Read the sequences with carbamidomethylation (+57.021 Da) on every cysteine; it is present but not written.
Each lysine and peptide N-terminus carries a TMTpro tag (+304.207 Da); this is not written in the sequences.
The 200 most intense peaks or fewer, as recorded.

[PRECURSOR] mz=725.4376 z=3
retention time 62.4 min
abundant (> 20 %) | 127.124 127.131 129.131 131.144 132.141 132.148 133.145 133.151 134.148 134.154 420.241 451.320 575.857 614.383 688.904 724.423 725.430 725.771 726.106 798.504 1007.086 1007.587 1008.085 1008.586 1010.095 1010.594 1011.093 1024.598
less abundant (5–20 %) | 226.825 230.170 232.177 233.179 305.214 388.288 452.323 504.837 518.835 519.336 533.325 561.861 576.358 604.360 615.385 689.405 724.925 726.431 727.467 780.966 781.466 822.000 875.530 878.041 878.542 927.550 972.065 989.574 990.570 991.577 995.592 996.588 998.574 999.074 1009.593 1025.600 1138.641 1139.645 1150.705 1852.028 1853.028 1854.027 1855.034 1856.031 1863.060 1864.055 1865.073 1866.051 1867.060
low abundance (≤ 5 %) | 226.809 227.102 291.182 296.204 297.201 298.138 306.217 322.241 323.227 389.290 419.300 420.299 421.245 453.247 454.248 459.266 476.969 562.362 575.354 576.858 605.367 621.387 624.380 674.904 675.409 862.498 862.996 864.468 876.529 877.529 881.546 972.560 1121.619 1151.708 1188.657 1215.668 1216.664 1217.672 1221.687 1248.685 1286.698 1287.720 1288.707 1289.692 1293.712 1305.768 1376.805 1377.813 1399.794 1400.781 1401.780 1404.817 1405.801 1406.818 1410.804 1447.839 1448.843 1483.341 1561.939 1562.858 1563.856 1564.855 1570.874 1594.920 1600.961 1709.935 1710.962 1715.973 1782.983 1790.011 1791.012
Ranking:
1. DLAKNPEALYK (high)
Modified residues: only the fixed ones; Molecular formula: C81[13C]21H167N17[15N]6O27; Calculated mass: 2173.2928 Da; Precursor mass error: -0.9 ppm; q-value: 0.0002; Source protein: Isovaleryl-CoA dehydrogenase (Bd1201, Q6MNP2); Residues: 418-428; Residues the ladder does not order: none
Peak annotations: {"127.124": "reporter", "127.131": "reporter", "129.131": "reporter", "131.144": "reporter", "132.141": "reporter", "132.148": "reporter", "133.145": "reporter", "133.151": "reporter", "134.148": "reporter", "134.154": "reporter", "227.102": "int. PE", "298.138": "int. PEA", "305.214": "intact tag", "306.217": "intact tag iso1", "420.241": "b1", "421.245": "b1 iso1", "451.320": "y1", "452.323": "y1 iso1", "518.835": "b4++", "519.336": "b4++ iso1", "533.325": "b2", "575.857": "b5++", "576.358": "b5++ iso1", "576.858": "b5++ iso2", "604.360": "b3", "605.367": "b3 iso1", "614.383": "y2", "615.385": "y2 iso1", "624.380": "b6++", "688.904": "b7++", "689.405": "b7++ iso1", "727.467": "y3", "780.966": "b9++", "781.466": "b9++ iso1", "798.504": "y4", "862.498": "b10++", "862.996": "b10++ iso1", "878.041": "y10++", "878.542": "y10++ iso1", "927.550": "y5", "1024.598": "y6", "1025.600": "y6 iso1", "1121.619": "y7-NH3", "1138.641": "y7", "1139.645": "y7 iso1", "1150.705": "b5", "1151.708": "b5 iso1", "1376.805": "b7", "1377.813": "b7 iso1", "1447.839": "b8", "1448.843": "b8 iso1"}

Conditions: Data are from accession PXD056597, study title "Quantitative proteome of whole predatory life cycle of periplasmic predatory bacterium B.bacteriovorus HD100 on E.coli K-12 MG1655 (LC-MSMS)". Species: Bdellovibrio bacteriovorus HD100. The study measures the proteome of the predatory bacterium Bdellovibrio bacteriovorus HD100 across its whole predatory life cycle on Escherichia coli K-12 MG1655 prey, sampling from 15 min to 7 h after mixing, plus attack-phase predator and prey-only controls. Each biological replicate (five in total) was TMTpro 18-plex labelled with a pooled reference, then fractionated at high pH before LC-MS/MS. The sample: strain: HD100 and K-12 MG1655; material: cell pellet; genotype: wild type; medium: Ca/HEPES buffer. The digesting enzyme was trypsin. Acquired on Orbitrap Fusion Lumos.